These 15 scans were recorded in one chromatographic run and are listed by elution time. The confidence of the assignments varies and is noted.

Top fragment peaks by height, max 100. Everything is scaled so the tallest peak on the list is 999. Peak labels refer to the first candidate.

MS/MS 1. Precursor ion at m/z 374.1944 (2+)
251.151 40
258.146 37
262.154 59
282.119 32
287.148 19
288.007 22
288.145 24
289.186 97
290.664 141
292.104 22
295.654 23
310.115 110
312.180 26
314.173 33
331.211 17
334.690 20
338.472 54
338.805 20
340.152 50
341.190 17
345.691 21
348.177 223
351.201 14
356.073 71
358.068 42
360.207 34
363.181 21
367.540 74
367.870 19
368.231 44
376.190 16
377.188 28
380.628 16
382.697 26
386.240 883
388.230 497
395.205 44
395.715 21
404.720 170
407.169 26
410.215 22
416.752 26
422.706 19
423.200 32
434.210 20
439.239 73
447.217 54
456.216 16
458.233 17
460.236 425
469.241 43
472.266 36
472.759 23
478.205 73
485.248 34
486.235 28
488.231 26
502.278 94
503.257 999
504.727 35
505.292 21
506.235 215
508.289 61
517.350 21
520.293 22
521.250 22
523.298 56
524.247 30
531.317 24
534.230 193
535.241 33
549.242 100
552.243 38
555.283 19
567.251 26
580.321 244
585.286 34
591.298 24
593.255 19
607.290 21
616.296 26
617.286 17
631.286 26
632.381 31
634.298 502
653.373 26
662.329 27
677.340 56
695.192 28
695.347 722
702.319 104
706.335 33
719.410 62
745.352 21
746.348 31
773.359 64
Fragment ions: 331.211 is y3, 388.230 is y4, 503.257 is y5, 634.298 is y6, 485.248 is y5-H2O, 486.235 is y5-NH3, 616.296 is y6-H2O
Candidate: LMDGVGR, 70%

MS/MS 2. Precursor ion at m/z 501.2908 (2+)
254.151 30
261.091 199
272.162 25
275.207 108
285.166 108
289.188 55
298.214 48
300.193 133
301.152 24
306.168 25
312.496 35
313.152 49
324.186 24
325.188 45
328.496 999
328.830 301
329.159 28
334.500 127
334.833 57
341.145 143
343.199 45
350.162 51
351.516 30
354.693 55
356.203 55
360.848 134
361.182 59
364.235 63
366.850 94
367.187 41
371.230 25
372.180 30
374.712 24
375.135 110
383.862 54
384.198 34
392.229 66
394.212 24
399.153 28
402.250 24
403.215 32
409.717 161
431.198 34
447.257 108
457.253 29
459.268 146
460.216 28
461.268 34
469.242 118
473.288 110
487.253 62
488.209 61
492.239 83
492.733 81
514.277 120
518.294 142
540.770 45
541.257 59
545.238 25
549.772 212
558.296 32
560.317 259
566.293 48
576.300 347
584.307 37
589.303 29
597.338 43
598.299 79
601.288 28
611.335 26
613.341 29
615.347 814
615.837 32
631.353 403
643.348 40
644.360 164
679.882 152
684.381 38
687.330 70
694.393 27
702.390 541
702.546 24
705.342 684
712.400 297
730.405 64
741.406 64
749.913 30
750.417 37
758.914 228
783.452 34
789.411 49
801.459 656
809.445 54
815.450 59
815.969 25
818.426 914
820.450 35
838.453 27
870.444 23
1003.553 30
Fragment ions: no ion series assigned
Candidate: unknown
Some peaks fit a peptide that may have been co-isolated: MENLGTAGARPPPPPGGEKK (4+, m/z 501.76): 261.091 is b2, 275.207 is y2, 375.135 is b3, 461.268 is y4, 518.294 is y5, 545.238 is b5, 615.347 is y6, 712.400 is y7, 1003.553 is y10

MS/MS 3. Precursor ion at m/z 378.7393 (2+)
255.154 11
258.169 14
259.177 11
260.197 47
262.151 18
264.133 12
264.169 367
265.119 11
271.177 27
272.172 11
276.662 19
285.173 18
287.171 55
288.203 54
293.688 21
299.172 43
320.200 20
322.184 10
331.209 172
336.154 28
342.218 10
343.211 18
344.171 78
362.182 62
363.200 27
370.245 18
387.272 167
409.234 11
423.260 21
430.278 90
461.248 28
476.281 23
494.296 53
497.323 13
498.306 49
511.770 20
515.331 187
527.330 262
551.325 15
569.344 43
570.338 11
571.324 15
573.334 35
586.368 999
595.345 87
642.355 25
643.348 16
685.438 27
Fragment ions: 288.203 is y2, 387.272 is y3, 515.331 is y4, 258.169 is y4²⁺, 586.368 is y5, 293.688 is y5²⁺, 685.438 is y6, 271.177 is y2-NH3, 370.245 is y3-NH3, 497.323 is y4-H2O, 498.306 is y4-NH3, 569.344 is y5-NH3, 285.173 is y5-NH3²⁺, 299.172 is internal-VAQ
Candidate: AVAQVLR, 95%
Chemical formula: C33H61N11O9
Mass error: -1.7 ppm
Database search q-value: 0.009

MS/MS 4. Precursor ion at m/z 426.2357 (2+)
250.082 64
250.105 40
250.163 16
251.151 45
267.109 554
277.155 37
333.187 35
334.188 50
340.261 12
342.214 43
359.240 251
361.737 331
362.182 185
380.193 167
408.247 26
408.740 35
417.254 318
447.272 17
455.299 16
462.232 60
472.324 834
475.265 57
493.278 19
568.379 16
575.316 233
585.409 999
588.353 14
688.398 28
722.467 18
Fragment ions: 333.187 is y3, 462.232 is y4, 575.316 is y5, 688.398 is y6, 277.155 is b2
Candidate: YIIEGTR, 85%
Chemical formula: C38H62N10O12
Mass error: +2.3 ppm
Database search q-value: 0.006
Probably co-isolated: EHILLAR (2+, m/z 426.26): 267.109 is b2, 359.240 is y3, 380.193 is b3, 472.324 is y4, 493.278 is b4, 585.409 is y5, 722.467 is y6

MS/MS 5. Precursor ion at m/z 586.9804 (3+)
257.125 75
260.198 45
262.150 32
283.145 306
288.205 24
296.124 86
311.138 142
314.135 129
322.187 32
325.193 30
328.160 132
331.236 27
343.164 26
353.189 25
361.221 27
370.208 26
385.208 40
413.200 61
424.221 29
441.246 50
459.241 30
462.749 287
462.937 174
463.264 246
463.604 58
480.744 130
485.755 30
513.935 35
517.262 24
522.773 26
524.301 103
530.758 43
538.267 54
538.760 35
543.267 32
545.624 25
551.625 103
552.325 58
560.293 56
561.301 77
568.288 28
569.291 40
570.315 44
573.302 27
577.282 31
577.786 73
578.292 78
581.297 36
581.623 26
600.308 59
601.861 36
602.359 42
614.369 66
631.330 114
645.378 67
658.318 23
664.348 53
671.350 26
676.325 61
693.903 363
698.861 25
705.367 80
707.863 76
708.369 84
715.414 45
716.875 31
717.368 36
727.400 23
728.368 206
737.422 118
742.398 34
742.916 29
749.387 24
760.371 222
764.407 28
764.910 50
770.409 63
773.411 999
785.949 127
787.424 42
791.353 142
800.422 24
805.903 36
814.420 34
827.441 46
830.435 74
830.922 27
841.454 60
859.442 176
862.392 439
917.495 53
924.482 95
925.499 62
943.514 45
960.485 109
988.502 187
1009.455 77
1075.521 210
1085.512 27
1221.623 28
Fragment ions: 517.262 is y6, 770.409 is y8, 841.454 is y9, 1221.623 is y13, 773.411 is y16²⁺, 742.398 is b15²⁺, 814.420 is b17²⁺, 764.407 is y16-H2O²⁺, 705.367 is b14-NH3²⁺, 805.903 is b17-NH3²⁺, 764.910 is y16-H2O²⁺ isotope
Candidate: NVPARPAPDAPRPSGGSL, 65%

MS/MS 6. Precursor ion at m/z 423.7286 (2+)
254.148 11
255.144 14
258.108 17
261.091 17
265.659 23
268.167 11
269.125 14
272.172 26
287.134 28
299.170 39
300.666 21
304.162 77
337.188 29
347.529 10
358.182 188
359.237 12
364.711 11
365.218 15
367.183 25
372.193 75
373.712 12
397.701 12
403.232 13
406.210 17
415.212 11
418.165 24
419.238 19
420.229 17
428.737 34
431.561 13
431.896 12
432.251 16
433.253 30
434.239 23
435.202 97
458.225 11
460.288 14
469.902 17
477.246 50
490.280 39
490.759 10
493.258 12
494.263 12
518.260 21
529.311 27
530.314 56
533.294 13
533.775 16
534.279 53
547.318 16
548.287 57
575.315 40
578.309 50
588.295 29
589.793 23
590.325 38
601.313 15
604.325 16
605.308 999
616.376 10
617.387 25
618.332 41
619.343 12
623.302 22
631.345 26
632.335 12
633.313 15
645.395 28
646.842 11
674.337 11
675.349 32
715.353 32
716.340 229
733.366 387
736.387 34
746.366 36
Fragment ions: 304.162 is y2, 435.202 is y3, 548.287 is y4, 605.308 is y5, 733.366 is y6, 367.183 is y6²⁺, 299.170 is b3, 287.134 is y2-NH3, 715.353 is y6-H2O, 716.340 is y6-NH3, 358.182 is y6-H2O²⁺, 415.212 is precursor-NH3²⁺, 261.091 is internal-ME
Candidate: IQGLMER, 85%
Chemical formula: C35H63N11O11S
Mass error: -0.3 ppm
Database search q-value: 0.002
Probably co-isolated: AESDKLEEFAK (3+, m/z 422.88): 365.218 is y3, 494.263 is y4, 623.302 is y5, 736.387 is y6

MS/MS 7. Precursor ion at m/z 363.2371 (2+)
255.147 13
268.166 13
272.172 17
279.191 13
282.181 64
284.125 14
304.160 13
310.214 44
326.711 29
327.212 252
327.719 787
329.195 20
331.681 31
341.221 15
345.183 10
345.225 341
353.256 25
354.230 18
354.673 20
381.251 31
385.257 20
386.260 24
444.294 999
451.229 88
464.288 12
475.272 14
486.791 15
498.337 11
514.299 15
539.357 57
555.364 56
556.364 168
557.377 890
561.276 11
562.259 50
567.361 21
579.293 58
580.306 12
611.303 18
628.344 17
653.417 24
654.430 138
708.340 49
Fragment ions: 345.225 is y3, 444.294 is y4, 557.377 is y5, 279.191 is y5²⁺, 654.430 is y6, 327.719 is y6²⁺, 282.181 is b3, 381.251 is b4, 327.212 is y3-H2O, 353.256 is a4, 354.230 is precursor-H2O²⁺, 310.214 is internal-PIV
Candidate: APIVIGR, 65%

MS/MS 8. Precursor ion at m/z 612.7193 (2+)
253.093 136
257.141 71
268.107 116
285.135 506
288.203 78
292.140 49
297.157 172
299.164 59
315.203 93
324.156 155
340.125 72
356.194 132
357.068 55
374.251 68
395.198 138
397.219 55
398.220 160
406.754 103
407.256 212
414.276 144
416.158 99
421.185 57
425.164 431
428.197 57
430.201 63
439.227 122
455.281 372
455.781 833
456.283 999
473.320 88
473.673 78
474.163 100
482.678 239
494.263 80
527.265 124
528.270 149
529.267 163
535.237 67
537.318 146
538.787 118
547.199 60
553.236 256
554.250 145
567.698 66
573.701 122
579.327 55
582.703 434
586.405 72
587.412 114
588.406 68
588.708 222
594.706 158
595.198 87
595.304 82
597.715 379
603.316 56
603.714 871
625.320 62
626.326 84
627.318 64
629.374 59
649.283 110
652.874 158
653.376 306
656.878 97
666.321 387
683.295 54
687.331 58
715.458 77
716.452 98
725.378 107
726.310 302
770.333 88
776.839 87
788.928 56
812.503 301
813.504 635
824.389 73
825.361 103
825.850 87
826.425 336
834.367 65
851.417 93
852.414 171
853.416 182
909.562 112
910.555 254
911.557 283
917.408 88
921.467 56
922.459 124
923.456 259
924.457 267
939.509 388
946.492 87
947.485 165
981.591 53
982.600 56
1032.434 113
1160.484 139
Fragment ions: no ion series assigned
Candidate: no confident match
Some peaks fit a peptide that may have been co-isolated: DHSVNLLDTPGHQDFSEDTYR (4+, m/z 612.28): 253.093 is b2, 340.125 is b3, 439.227 is y3, 553.236 is b5, 666.321 is b6, 683.295 is y5, 770.333 is y6, 1160.484 is y9

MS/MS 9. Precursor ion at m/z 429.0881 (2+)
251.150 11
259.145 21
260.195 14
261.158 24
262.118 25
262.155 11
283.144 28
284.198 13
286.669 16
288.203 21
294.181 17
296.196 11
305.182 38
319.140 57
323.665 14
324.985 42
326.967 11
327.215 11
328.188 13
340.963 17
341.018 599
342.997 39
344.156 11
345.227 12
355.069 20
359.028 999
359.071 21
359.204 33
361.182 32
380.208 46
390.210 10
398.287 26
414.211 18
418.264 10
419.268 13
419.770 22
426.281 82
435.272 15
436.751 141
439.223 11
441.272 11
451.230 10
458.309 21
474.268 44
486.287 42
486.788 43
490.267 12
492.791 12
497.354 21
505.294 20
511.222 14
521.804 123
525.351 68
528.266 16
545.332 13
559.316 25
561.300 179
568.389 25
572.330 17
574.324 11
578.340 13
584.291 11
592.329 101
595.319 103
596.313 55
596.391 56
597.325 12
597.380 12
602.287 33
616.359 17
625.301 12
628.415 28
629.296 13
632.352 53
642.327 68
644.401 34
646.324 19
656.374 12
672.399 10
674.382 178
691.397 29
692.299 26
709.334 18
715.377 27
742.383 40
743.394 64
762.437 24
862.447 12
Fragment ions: no ion series assigned
Candidate: none found

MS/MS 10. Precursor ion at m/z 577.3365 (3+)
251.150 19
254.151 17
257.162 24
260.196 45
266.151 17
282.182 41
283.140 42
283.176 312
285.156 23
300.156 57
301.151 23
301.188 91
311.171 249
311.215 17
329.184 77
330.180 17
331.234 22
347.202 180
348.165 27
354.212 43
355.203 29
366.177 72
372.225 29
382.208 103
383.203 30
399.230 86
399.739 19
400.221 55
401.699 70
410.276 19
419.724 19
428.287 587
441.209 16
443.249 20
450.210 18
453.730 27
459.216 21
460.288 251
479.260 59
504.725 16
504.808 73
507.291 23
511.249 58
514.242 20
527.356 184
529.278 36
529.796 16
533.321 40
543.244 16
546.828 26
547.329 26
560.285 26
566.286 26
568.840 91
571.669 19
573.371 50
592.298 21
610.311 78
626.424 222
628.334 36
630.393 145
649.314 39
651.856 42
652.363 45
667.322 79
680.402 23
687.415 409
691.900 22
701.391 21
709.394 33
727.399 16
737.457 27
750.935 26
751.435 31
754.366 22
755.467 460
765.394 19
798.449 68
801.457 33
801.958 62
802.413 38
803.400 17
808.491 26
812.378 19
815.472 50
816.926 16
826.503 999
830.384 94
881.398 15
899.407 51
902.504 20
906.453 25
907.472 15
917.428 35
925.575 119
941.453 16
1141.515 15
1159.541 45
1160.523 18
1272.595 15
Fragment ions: no ion series assigned
Candidate: unidentified
Some peaks fit a peptide that may have been co-isolated: AGTVAEVVPALK (2+, m/z 577.84): 260.196 is y2, 329.184 is b4, 331.234 is y3, 400.221 is b5, 428.287 is y4, 527.356 is y5, 626.424 is y6, 628.334 is b7, 727.399 is b8, 755.467 is y7, 826.503 is y8, 925.575 is y9

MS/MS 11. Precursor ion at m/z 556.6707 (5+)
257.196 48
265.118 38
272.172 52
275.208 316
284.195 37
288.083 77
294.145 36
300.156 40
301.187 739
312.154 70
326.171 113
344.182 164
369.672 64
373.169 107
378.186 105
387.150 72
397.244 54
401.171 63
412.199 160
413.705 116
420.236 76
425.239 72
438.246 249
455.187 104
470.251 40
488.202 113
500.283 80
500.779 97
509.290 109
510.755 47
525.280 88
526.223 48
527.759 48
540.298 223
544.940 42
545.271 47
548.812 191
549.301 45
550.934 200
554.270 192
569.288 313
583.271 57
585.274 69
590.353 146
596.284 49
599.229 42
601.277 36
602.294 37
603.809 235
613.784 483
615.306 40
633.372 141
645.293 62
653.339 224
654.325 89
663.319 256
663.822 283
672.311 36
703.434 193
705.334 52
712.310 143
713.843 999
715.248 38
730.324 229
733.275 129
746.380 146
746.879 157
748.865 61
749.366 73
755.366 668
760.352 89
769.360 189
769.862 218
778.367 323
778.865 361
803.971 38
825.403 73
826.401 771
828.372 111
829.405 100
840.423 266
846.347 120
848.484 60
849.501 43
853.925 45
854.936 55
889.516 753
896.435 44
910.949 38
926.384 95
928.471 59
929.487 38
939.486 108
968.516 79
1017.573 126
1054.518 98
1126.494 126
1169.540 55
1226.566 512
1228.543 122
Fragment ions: no ion series assigned
Candidate: not identified
Some peaks fit a peptide that may have been co-isolated: IETVGDDIAWMHPGK (3+, m/z 556.94): 301.187 is y3, 344.182 is b3, 438.246 is y4, 569.288 is y5, 730.324 is b7, 755.366 is y6, 826.401 is y7, 939.486 is y8, 1054.518 is y9, 1169.540 is y10, 1226.566 is y11

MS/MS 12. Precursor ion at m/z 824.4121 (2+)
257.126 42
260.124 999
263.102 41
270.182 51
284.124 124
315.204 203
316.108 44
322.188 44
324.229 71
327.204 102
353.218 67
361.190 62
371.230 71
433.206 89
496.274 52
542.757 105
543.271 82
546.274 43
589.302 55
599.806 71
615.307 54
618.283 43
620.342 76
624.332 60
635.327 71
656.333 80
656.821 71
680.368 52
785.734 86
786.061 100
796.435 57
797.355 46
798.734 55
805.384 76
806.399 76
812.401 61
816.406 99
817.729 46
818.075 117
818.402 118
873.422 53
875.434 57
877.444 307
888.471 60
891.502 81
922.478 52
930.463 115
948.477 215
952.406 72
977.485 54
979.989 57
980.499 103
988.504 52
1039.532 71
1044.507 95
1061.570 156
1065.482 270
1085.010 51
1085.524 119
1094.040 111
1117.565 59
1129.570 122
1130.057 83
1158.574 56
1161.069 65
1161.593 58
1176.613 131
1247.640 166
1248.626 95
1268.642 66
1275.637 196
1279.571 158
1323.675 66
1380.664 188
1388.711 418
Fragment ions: no ion series assigned
Candidate: none found

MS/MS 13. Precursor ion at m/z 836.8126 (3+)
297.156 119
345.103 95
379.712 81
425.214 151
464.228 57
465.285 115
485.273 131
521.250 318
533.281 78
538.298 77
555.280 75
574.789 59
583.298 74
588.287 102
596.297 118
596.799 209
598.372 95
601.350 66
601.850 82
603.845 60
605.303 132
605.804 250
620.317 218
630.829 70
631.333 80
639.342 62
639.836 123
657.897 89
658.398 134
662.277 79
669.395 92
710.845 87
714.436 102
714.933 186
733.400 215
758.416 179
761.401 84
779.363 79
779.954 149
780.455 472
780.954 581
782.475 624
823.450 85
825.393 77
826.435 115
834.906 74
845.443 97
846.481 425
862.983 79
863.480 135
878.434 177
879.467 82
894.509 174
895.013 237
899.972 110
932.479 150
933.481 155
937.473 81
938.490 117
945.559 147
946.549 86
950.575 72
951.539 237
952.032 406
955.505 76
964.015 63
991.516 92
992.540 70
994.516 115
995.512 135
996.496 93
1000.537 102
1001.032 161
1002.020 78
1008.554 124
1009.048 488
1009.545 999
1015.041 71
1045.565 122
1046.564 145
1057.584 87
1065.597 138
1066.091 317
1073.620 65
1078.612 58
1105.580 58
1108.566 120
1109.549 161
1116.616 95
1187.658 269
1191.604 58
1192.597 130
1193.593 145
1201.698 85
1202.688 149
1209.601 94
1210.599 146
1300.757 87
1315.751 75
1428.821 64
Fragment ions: no ion series assigned
Candidate: no reliable match

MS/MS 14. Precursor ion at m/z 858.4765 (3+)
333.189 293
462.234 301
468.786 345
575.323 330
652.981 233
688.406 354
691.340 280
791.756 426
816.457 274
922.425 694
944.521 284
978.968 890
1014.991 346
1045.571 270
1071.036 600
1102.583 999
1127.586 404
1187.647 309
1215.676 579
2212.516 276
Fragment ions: no ion series assigned
Candidate: not identified

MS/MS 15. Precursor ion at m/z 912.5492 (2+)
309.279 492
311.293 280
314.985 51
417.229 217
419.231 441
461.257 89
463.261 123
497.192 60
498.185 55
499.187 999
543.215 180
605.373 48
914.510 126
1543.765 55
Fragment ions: no ion series assigned
Candidate: no confident match

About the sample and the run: Organism(s): Myxococcus xanthus DK 1622. Recorded for this sample: strain: DK1622 background; material: cells. Digestion of the proteins employed trypsin. The spectra come from Orbitrap Exploris 480, and fragmentation was by HCD.